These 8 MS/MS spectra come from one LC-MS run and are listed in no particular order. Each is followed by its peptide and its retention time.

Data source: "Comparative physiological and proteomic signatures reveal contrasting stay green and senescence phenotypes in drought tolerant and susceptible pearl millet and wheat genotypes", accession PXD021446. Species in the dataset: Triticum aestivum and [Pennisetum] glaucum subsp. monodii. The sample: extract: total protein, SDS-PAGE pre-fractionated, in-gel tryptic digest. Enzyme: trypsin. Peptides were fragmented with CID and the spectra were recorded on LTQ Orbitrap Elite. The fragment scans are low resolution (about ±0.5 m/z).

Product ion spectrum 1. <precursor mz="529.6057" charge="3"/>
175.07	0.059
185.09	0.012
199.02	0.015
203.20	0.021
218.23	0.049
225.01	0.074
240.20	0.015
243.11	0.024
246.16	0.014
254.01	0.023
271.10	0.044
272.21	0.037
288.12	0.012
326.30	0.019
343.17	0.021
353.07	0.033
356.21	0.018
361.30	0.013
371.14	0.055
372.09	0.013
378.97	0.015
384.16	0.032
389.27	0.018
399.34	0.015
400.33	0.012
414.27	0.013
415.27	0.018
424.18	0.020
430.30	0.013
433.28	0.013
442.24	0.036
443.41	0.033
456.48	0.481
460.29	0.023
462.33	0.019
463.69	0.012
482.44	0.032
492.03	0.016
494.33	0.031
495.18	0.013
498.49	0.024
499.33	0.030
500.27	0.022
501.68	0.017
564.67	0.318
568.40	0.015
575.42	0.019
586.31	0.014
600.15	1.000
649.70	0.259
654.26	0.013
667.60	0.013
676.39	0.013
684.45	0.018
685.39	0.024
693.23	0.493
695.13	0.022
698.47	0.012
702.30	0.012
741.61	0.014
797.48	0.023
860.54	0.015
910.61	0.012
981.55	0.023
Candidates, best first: {"DSSVAIEEGRLPDAK": 0.99}
Annotated peaks: a2 = 175.07; b2 = 203.20; y2 = 218.23; b4-18 = 371.14; b4-18 M+1 = 372.09; b5-18 = 442.24; y13-18^3 = 456.48; b5 = 460.29; y10^2 = 564.67; y11^2 = 600.15; y12^2 = 649.70; b13^2 = 685.39; y13^2 = 693.23
Retention time: 65.9 min

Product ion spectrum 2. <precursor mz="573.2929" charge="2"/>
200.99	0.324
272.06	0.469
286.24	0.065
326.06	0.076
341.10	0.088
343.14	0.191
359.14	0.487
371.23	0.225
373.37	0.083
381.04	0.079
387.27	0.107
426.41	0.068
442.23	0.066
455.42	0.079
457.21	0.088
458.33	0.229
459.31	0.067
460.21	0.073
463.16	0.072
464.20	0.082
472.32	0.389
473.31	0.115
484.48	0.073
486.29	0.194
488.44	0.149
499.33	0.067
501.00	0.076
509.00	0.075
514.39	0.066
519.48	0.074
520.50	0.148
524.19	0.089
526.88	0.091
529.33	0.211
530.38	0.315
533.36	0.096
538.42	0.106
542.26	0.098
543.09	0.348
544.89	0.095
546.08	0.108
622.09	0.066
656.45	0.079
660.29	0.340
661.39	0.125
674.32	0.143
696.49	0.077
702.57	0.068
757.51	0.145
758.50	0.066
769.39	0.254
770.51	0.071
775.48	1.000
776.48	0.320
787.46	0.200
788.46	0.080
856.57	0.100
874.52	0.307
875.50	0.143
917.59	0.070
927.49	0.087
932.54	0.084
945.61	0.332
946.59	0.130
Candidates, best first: {"AEAVDTSISPR": 0.99}
Annotated peaks: b2 = 200.99; b3 or y2 = 272.06; a4 = 343.14; y3 = 359.14; b4 = 371.23; y4-17 = 455.42; y4 = 472.32; y4 M+1 = 473.31; b5 = 486.29; y5-17 = 542.26; b7-18 = 656.45; y6 = 660.29; y6 M+1 = 661.39; b7 = 674.32; y7-18 = 757.51; b8-18 = 769.39; b8-18 M+1 = 770.51; y7 = 775.48; y7 M+1 = 776.48; b8 = 787.46; b8 M+1 = 788.46; b9-18 or y8-18 = 856.57; y8 = 874.52; y8 M+1 = 875.50; y9-18 = 927.49; y9 = 945.61; y9 M+1 = 946.59
Retention time: 57.0 min

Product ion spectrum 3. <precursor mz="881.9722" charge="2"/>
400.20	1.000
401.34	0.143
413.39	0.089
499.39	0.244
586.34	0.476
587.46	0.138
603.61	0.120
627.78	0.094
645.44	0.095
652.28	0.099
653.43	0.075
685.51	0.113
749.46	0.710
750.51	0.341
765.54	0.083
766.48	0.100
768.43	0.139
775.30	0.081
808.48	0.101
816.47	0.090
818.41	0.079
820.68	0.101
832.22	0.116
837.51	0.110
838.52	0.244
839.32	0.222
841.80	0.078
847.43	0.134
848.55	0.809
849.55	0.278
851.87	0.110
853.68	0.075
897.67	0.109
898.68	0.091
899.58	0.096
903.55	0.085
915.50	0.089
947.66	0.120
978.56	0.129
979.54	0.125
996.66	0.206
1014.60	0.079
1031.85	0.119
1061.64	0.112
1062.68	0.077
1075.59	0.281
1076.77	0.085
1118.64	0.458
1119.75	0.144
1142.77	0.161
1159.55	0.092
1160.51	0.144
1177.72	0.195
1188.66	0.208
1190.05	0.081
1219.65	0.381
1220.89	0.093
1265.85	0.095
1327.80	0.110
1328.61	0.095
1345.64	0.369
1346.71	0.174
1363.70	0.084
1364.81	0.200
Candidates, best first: {"ESITLTGNVVYSVPAGR": 0.99}
Annotated peaks: y4 = 400.20; y4 M+1 = 401.34; y5 = 499.39; y6 = 586.34; y6 M+1 = 587.46; b6 = 645.44; y7 = 749.46; y7 M+1 = 750.51; b8 = 816.47; y8 = 848.55; y8 M+1 = 849.55; b9 = 915.50; y9 = 947.66; b10-18 = 996.66; b10 = 1014.60; y10 = 1061.64; y10 M+1 = 1062.68; y11 = 1118.64; y11 M+1 = 1119.75; b11 = 1177.72; y12 = 1219.65; b13 = 1363.70
Retention time: 82.4 min

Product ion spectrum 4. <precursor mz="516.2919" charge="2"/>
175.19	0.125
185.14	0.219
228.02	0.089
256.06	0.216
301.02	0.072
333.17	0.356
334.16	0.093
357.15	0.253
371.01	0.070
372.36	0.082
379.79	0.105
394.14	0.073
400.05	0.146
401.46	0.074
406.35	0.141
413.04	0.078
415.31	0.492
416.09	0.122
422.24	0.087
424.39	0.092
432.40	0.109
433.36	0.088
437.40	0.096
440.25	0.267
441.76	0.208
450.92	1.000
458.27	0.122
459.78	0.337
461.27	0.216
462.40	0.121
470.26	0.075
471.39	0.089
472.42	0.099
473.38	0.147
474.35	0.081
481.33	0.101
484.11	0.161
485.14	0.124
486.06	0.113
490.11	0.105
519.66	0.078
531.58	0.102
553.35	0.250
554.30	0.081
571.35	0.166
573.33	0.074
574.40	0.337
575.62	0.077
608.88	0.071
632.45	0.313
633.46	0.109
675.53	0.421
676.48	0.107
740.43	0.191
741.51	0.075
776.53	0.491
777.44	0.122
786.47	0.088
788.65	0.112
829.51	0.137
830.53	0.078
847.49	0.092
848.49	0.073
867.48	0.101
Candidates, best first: {"[Acetyl]-AAATTIQSVK": 0.99}
Annotated peaks: b2 = 185.14; b3 = 256.06; y3 = 333.17; b4 = 357.15; y8-18^2 = 415.31; y8^2 = 424.39; b5-18 = 440.25; y9-18^2 = 450.92; b5 = 458.27; y9^2 = 459.78; y4 = 461.27; b6-18 = 553.35; b6-18 M+1 = 554.30; b6 = 571.35; y5 = 574.40; y6 = 675.53; y6 M+1 = 676.48; y7 = 776.53; y7 M+1 = 777.44; b8 = 786.47; y8-18 = 829.51; y8 = 847.49; b9-18 = 867.48
Retention time: 67.0 min

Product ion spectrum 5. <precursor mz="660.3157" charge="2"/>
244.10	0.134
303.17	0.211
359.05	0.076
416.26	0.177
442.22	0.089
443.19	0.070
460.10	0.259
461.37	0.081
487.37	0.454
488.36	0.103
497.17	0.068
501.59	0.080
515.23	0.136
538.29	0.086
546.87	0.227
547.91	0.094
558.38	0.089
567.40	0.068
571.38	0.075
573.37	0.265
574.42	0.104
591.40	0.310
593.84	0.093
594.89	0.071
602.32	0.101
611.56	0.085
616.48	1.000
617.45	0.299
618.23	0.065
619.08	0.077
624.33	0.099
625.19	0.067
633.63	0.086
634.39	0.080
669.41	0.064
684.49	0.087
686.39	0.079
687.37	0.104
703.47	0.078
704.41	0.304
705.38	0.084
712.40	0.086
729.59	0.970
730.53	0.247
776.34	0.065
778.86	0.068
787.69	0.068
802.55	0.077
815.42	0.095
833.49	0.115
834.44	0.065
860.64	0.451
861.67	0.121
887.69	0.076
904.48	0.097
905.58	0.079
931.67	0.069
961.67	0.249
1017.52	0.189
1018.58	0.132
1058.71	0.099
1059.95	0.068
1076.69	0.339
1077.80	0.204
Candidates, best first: {"DQDTMIEAIQR": 0.99}
Annotated peaks: b2 = 244.10; y2 = 303.17; y3 = 416.26; b4-18 = 442.22; y4 = 487.37; y4 M+1 = 488.36; b5-18 = 573.37; b5-18 M+1 = 574.42; b5 = 591.40; y5 = 616.48; y5 M+1 = 617.45; b6-18 = 686.39; b6-17 = 687.37; b6 = 704.41; b6 M+1 = 705.38; y6 = 729.59; y6 M+1 = 730.53; b7-18 = 815.42; b7 = 833.49; b7 M+1 = 834.44; y7 = 860.64; y7 M+1 = 861.67; b8 = 904.48; y8 = 961.67; b9 = 1017.52; b9 M+1 = 1018.58; y9 = 1076.69; y9 M+1 = 1077.80
Retention time: 77.2 min

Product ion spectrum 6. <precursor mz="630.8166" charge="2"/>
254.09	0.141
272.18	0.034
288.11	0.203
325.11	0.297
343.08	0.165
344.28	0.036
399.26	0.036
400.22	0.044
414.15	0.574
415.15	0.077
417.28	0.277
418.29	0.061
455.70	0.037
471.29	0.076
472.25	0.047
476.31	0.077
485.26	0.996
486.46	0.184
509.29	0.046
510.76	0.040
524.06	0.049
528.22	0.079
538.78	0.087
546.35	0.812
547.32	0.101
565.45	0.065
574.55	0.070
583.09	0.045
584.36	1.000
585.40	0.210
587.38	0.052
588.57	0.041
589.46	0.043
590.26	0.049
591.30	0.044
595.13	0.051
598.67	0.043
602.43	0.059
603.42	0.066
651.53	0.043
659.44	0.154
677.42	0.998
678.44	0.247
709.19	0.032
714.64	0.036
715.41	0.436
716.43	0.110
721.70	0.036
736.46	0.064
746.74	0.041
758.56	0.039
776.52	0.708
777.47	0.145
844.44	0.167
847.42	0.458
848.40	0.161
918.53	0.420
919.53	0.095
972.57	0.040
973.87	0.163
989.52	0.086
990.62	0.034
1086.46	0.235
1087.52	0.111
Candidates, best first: {"[Acetyl]-AASAAAVMEELR": 0.99}
Annotated peaks: b3-18 = 254.09; b3 = 272.18; y2 = 288.11; b4-18 = 325.11; b4 = 343.08; y3-18 = 399.26; y3-17 = 400.22; b5 = 414.15; b5 M+1 = 415.15; y3 = 417.28; y3 M+1 = 418.29; b6 = 485.26; y10^2 = 538.78; y4 = 546.35; y4 M+1 = 547.32; b7 = 584.36; b7 M+1 = 585.40; y5-18 = 659.44; y5 = 677.42; y5 M+1 = 678.44; b8 = 715.41; b8 M+1 = 716.43; y6 = 776.52; y6 M+1 = 777.47; b9 = 844.44; y7 = 847.42; y7 M+1 = 848.40; y8 = 918.53; y8 M+1 = 919.53; y9-17 = 972.57; y9 = 989.52; y9 M+1 = 990.62; b11 = 1086.46; b11 M+1 = 1087.52
Retention time: 99.4 min

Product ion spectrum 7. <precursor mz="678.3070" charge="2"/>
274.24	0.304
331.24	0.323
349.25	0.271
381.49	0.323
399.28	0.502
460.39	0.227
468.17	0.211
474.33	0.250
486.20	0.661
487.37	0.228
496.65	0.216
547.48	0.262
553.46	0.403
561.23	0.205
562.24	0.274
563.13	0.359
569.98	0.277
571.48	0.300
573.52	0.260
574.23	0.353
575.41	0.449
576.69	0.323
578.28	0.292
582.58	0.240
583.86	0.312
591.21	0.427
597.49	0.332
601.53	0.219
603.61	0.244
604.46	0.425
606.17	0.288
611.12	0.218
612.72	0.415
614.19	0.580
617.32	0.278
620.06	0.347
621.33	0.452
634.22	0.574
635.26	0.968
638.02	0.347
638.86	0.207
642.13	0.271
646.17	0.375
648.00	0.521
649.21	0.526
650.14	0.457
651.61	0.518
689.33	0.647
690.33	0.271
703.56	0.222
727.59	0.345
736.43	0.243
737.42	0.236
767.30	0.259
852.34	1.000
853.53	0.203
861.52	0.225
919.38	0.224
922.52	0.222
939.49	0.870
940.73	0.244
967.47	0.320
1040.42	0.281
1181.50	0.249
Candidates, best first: {"[Acetyl]-ATTTSYDNADVR": 0.99}
Annotated peaks: y2 = 274.24; y4 = 460.39; b5-18 = 486.20; b5-18 M+1 = 487.37; y10^2 = 571.48; y5 = 574.23; y6 = 689.33; y6 M+1 = 690.33; y7 = 852.34; y7 M+1 = 853.53; y8 = 939.49; b9 = 967.47; y9 = 1040.42; b11 = 1181.50
Retention time: 65.5 min

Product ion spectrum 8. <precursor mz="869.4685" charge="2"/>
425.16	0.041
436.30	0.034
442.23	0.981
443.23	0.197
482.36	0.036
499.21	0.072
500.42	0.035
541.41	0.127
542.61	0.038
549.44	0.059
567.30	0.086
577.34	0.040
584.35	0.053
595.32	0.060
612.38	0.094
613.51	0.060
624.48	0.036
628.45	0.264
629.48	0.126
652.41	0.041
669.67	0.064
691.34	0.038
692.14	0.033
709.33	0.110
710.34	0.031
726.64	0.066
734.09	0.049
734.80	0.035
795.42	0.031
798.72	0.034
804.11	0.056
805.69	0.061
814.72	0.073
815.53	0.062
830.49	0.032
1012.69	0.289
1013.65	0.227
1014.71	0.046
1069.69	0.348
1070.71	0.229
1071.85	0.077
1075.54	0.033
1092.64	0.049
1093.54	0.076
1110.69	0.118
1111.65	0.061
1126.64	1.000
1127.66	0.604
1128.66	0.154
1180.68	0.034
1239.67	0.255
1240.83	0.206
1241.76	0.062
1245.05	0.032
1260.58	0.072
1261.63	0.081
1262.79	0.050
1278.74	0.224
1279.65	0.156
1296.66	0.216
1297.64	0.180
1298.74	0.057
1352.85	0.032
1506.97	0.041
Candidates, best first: {"DGVNLLGGPTWSVPLGR": 0.99}
Annotated peaks: y4 = 442.23; y4 M+1 = 443.23; b5-17 = 482.36; b5 = 499.21; y5 = 541.41; a6 = 584.35; b6-17 = 595.32; b6 = 612.38; y6 = 628.45; y6 M+1 = 629.48; b7-17 = 652.41; b8-17 = 709.33; b8-17 M+1 = 710.34; y14^2 = 734.09; y9 = 1012.69; y9 M+1 = 1013.65; y10 = 1069.69; y10 M+1 = 1070.71; b11-18 = 1092.64; b11-17 = 1093.54; b11 = 1110.69; b11 M+1 = 1111.65; y11 = 1126.64; y11 M+1 = 1127.66; b12-17 = 1180.68; y12 = 1239.67; y12 M+1 = 1240.83; b13-18 = 1278.74; b13 = 1296.66; b13 M+1 = 1297.64; y13 = 1352.85; b15 = 1506.97
Retention time: 102.9 min